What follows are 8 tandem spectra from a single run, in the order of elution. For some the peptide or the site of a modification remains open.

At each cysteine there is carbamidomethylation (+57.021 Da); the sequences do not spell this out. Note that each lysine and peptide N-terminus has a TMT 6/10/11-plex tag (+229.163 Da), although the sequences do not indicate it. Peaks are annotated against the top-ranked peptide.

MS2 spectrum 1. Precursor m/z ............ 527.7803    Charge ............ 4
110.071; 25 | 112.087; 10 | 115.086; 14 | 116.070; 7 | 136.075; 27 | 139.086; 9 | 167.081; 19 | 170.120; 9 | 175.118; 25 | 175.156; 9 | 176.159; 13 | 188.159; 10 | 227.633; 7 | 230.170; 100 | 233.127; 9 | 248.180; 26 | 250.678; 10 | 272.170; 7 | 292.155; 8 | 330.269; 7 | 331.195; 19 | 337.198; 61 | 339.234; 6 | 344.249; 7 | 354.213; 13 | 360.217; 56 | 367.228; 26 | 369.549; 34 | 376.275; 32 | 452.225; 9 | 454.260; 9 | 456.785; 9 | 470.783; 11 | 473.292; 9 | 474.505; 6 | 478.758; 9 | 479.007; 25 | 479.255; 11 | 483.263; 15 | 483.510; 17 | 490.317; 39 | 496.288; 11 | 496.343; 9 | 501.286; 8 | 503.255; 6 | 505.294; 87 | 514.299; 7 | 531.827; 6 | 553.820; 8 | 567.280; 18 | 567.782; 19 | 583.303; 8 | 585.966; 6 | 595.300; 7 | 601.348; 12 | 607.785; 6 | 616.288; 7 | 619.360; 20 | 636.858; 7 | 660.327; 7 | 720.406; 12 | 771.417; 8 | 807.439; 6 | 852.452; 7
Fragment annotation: {"y1": 376.275, "y2": 490.317, "y3": 619.360, "y4": 720.406, "y5": 807.439, "b1": 367.228, "b2": 454.260, "b2(2+)": 227.633, "b3": 583.303, "b3(2+)": 292.155, "b4(2+)": 470.783, "y2-NH3": 473.292, "y3-H2O": 601.348, "b5-H3PO4(2+)": 505.294, "b6-H3PO4(2+)": 553.820, "a1": 339.234, "Imm-H": 110.071, "intact tag": 230.170}
Putative IDs:
#1 HSEKS(ph)PPSTENK, probability 0.99
Molecular formula: C79[13C]12H150N20[15N]3O31P
Bond coverage: 9 of 11
Stretches of unproven order: S5-P7

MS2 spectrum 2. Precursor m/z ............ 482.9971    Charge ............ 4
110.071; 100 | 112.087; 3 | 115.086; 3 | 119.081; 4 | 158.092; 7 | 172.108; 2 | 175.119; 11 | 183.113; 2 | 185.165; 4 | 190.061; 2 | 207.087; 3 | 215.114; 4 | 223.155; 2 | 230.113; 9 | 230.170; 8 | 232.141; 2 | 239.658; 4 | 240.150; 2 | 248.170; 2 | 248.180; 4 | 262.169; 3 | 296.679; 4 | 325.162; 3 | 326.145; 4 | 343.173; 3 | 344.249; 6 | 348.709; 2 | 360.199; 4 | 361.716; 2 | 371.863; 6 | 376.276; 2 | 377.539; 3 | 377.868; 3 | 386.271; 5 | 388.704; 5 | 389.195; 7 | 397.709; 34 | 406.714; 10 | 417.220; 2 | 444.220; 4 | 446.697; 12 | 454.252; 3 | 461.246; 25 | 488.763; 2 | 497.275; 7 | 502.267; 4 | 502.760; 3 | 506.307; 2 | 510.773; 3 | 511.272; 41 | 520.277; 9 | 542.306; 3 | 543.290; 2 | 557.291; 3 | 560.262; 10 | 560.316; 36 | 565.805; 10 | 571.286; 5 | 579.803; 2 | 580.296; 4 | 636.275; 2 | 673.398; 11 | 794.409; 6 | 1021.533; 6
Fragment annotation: {"y1": 175.119, "y2": 232.141, "y3": 360.199, "y4": 461.246, "y5": 560.316, "y6": 673.398, "b1": 386.271, "b2(2+)": 262.169, "b5(2+)": 446.697, "b7(2+)": 560.262, "y1-NH3": 158.092, "y2-NH3": 215.114, "y3-NH3": 343.173, "y4-NH3": 444.220, "y5-H2O": 542.306, "y5-NH3": 543.290, "b2-NH3": 506.307, "b3-H3PO4(2+)": 296.679, "b5-H3PO4": 794.409, "b5-H3PO4(2+)": 397.709, "b6-H3PO4(2+)": 454.252, "b7-H3PO4": 1021.533, "b7-H3PO4(2+)": 511.272, "b8-H3PO4(2+)": 579.803, "int TQ": 230.113, "Imm-H": 110.071, "Imm-R-NH3": 112.087, "intact tag": 230.170}
Putative IDs:
#1 RHS(ph)SDINHLVTQGR, probability 0.90
#2 RHSS(ph)DINHLVTQGR, probability 0.10
Molecular formula: C74[13C]4H131N27[15N]O27P
Bond coverage: 10 of 13
Stretches of unproven order: S3-D5, I6-N7

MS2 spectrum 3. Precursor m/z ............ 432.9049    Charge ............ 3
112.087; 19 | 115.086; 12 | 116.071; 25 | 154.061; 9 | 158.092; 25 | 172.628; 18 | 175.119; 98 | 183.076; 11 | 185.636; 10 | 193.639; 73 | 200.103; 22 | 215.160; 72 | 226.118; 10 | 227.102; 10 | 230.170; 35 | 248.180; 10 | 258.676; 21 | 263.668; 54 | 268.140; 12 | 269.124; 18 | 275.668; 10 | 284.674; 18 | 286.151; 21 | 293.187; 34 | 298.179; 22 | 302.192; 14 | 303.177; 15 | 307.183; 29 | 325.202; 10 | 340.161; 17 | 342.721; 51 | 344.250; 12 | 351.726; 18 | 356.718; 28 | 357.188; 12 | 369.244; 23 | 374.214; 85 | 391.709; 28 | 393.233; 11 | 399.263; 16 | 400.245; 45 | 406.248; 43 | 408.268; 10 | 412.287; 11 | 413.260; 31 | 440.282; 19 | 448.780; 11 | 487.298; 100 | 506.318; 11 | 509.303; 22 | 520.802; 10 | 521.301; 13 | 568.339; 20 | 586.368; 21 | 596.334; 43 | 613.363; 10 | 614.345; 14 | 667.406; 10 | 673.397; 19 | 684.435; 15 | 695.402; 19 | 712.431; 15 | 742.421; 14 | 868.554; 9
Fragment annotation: {"y1": 175.119, "y2": 303.177, "y3": 374.214, "y4": 487.298, "y5": 586.368, "y6": 673.397, "b1(2+)": 193.639, "y1-NH3": 158.092, "y2-NH3": 286.151, "y3-NH3": 357.188, "y7-H3PO4": 742.421, "b2-NH3": 440.282, "b3-H3PO4(2+)": 263.668, "b4-H3PO4": 613.363, "b4-H3PO4(2+)": 307.183, "b5-H3PO4": 712.431, "b5-H3PO4(2+)": 356.718, "b6-H3PO4(2+)": 413.260, "b7-H3PO4(2+)": 448.780, "p-H3PO4(3+)": 400.245, "int AQ": 200.103, "Imm-R-NH3": 112.087, "intact tag": 230.170}
Putative IDs:
#1 RAS(ph)SVLAQR, probability 0.98
Molecular formula: C48[13C]4H95N17[15N]O18P
Bond coverage: 7 of 8
Stretches of unproven order: A2-S3

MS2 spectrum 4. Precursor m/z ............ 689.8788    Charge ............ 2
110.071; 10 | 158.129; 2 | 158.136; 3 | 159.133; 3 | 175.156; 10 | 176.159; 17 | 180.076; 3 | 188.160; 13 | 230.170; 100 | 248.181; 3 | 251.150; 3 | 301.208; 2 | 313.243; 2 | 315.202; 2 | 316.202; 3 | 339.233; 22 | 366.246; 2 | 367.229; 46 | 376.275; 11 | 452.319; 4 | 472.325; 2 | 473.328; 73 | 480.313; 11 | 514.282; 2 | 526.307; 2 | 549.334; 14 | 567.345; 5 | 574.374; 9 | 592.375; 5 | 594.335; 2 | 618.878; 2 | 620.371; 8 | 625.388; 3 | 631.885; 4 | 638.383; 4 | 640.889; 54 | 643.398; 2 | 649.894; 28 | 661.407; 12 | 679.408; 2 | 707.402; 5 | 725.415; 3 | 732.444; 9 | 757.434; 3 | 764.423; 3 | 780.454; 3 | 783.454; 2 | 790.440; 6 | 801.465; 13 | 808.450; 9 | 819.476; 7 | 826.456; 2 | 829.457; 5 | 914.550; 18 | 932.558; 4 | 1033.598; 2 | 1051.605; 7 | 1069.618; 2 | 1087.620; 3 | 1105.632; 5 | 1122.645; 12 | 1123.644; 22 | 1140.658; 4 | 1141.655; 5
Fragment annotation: {"y1": 376.275, "y2": 473.328, "y3": 574.374, "y4": 661.407, "y5": 732.444, "b1": 367.229, "b2": 480.313, "y4-H2O": 643.398, "y6-H3PO4": 801.465, "y7-H3PO4": 914.550, "b3-H3PO4": 549.334, "b4-H3PO4": 620.371, "b5-H3PO4": 707.402, "b6-H3PO4": 808.450, "a1": 339.233, "a2": 452.319, "p-H3PO4(2+)": 640.889, "Imm-H": 110.071, "intact tag": 230.170}
Putative IDs:
#1 HLS(ph)ASTPK, probability 0.75
#2 HLSAS(ph)TPK, probability 0.15
#3 HLSAST(ph)PK, probability 0.10

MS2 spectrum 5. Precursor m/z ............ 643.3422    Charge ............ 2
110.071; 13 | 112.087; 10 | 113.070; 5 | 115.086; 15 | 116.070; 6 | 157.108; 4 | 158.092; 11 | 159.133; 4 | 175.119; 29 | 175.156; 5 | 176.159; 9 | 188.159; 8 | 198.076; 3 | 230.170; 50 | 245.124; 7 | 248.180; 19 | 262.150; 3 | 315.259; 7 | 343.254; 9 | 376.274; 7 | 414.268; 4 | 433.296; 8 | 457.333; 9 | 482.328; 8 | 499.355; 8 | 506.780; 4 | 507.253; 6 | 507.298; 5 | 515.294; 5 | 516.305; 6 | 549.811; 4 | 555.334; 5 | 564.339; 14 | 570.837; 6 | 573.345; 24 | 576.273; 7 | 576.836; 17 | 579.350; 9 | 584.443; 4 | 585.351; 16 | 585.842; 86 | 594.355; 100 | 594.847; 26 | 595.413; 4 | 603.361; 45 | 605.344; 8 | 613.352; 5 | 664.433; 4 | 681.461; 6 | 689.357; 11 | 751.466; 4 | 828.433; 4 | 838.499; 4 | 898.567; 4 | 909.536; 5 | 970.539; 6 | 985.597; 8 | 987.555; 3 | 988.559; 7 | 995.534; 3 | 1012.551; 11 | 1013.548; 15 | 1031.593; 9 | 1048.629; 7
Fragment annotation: {"y1": 175.119, "y2": 262.150, "y5": 507.253, "b1": 343.254, "b2": 499.355, "y1-H2O": 157.108, "y1-NH3": 158.092, "y2-NH3": 245.124, "y6-H3PO4": 576.273, "y7-H3PO4": 689.357, "b2-NH3": 482.328, "b3-NH3": 595.413, "b4-H3PO4": 681.461, "b8-H3PO4(2+)": 507.298, "a1": 315.259, "a3": 584.443, "p-H3PO4(2+)": 594.355, "Imm-R-NH3": 112.087, "intact tag": 230.170}
Putative IDs:
#1 IRLS(ph)SSASR, probability 0.99
Molecular formula: C47[13C]4H94N16[15N]O19P
Bond coverage: 5 of 8
Stretches of unproven order: L3-S4, S5-A7

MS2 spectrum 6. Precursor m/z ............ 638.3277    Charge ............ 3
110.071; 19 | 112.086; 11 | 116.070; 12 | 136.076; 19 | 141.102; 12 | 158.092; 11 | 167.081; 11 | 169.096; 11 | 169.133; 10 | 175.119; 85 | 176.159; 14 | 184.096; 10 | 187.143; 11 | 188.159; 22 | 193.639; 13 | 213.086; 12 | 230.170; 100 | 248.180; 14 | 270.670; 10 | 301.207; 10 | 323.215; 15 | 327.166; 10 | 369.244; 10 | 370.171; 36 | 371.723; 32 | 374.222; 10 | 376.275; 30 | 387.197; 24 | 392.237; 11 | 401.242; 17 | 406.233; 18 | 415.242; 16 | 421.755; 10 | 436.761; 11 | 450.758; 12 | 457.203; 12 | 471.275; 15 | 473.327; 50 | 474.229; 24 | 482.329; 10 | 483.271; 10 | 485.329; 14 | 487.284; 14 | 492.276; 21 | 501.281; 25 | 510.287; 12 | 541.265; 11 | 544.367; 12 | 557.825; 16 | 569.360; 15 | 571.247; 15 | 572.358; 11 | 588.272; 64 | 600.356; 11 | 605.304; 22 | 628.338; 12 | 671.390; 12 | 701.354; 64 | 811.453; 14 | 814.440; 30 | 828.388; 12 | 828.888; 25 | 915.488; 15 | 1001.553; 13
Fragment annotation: {"y1": 175.119, "y3": 387.197, "y4": 474.229, "y5": 588.272, "y6": 701.354, "y7": 814.440, "y8": 915.488, "b1(2+)": 193.639, "y1-NH3": 158.092, "y3-NH3": 370.171, "y4-NH3": 457.203, "y5-NH3": 571.247, "b2-NH3": 482.329, "b3-NH3": 569.360, "b5-H3PO4(2+)": 371.723, "b6-H3PO4(2+)": 415.242, "b7-H3PO4(2+)": 450.758, "b8-H3PO4": 1001.553, "b8-H3PO4(2+)": 501.281, "b8-H2O(2+)": 541.265, "b9-H3PO4(2+)": 557.825, "b11-H3PO4(2+)": 671.390, "int PD": 213.086, "Imm-R-NH3": 112.086, "intact tag": 230.170}
Putative IDs:
#1 RLSSS(ph)SATLLNSPDR, probability 0.55
#2 RLSS(ph)SSATLLNSPDR, probability 0.30
#3 RLS(ph)SSSATLLNSPDR, probability 0.10
#4 RLSSSS(ph)ATLLNSPDR, probability 0.05

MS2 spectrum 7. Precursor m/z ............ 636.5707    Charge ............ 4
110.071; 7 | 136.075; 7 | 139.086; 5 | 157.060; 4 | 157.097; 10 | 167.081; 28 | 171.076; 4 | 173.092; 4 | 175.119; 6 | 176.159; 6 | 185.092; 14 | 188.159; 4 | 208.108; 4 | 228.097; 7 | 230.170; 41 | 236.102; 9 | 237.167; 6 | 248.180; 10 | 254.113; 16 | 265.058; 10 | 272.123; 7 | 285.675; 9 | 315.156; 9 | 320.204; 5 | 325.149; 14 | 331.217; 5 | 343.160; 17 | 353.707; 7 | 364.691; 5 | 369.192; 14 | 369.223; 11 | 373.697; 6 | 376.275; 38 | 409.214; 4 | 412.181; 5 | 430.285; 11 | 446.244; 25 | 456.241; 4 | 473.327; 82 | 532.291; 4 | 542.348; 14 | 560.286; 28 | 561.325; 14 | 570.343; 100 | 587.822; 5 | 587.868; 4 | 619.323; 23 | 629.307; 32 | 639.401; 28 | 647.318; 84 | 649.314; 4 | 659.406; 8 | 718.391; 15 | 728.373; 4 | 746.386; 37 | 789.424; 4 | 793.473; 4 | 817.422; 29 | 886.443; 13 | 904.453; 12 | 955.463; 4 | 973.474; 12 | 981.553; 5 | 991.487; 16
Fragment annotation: {"y1": 376.275, "y2": 473.327, "y2(2+)": 237.167, "y4(2+)": 369.192, "b1": 331.217, "b2": 446.244, "b3": 560.286, "b4": 647.318, "b5": 746.386, "b6": 817.422, "b7": 904.453, "b8": 991.487, "y3-H3PO4": 542.348, "y4-H3PO4": 639.401, "y4-H3PO4(2+)": 320.204, "b4-H2O": 629.307, "b7-H2O": 886.443, "b8-H2O": 973.474, "a3": 532.291, "a4": 619.323, "a5": 718.391, "a6": 789.424, "int SP-CO": 157.097, "int SP-H2O": 167.081, "int TA": 173.092, "int SP": 185.092, "int SSP-H2O": 254.113, "int PS(ph)": 265.058, "int SSP": 272.123, "int ASSP": 343.160, "int PSSAI": 456.241, "intact tag": 230.170}
Putative IDs:
#1 TDNSVASSPSSAISTATPS(ph)PK, probability 0.99
Molecular formula: C98[13C]8H178N25[15N]2O42P
Bond coverage: 11 of 20
Stretches of unproven order: P9-T17, P18-S19

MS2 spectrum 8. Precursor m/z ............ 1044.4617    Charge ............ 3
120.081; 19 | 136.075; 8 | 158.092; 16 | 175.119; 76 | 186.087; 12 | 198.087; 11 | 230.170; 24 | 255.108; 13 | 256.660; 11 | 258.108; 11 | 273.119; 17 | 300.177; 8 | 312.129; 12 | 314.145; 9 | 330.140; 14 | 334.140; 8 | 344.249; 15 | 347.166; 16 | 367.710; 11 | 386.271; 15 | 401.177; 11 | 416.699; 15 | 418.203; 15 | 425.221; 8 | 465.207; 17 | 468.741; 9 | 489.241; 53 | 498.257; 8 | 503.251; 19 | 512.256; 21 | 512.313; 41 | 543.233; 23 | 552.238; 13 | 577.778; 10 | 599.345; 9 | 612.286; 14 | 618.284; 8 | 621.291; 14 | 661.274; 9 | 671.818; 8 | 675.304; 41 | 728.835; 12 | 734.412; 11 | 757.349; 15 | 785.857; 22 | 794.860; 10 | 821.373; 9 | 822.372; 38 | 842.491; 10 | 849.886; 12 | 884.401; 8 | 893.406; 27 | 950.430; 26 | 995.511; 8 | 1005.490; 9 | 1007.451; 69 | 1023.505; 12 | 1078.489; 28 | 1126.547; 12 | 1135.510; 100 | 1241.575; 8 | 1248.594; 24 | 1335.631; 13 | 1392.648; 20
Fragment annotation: {"y1": 175.119, "y3": 347.166, "y4": 418.203, "y5": 489.241, "y6": 618.284, "y7": 675.304, "y8": 822.372, "y9": 893.406, "y10": 950.430, "y11": 1007.451, "y12": 1078.489, "y13": 1135.510, "y14": 1248.594, "y15": 1335.631, "y16": 1392.648, "b1": 386.271, "y1-NH3": 158.092, "y2-NH3": 273.119, "y3-NH3": 330.140, "y4-NH3": 401.177, "b3-H3PO4": 512.313, "b3-H3PO4(2+)": 256.660, "b4-H3PO4": 599.345, "b4-H3PO4(2+)": 300.177, "b6-H3PO4(2+)": 425.221, "b6-H2O(2+)": 465.207, "b7-H3PO4(2+)": 468.741, "b8-H3PO4": 1023.505, "b8-H3PO4(2+)": 512.256, "b8-H2O(2+)": 552.238, "b9-H3PO4(2+)": 577.778, "b10-H3PO4": 1241.575, "b10-H3PO4(2+)": 621.291, "b10-H2O(2+)": 661.274, "b11-H3PO4(2+)": 671.818, "b13-H3PO4(2+)": 728.835, "b14-H3PO4(2+)": 757.349, "b15-H3PO4(2+)": 785.857, "b16-H3PO4(2+)": 821.373, "b17-H3PO4(2+)": 849.886, "int GGA": 186.087, "int GEA": 258.108, "int FGE": 334.140, "Imm-F": 120.081, "Imm-Y": 136.075, "intact tag": 230.170}
Putative IDs:
#1 RGS(ph)SYSSSMSTGGGGAGSLGAGGAFGEAAGDR, probability 0.90
#2 RGSS(ph)YSSSMSTGGGGAGSLGAGGAFGEAAGDR, probability 0.05
Molecular formula: C120[13C]4H197N39[15N]O51PS
Bond coverage: 16 of 31
Stretches of unproven order: G2-A16, G30-D31

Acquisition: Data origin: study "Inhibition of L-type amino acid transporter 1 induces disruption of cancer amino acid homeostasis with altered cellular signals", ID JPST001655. The sample comes from Homo sapiens. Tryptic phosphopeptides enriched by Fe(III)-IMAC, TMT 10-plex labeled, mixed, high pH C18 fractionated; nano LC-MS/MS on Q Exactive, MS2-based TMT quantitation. The sample: material: biliary tract cancer cells; strain: KKU-213; time: 30 min; extract: Fe(III)-IMAC phosphopeptide enrichment. Digested with trypsin. The instrument used was Q Exactive.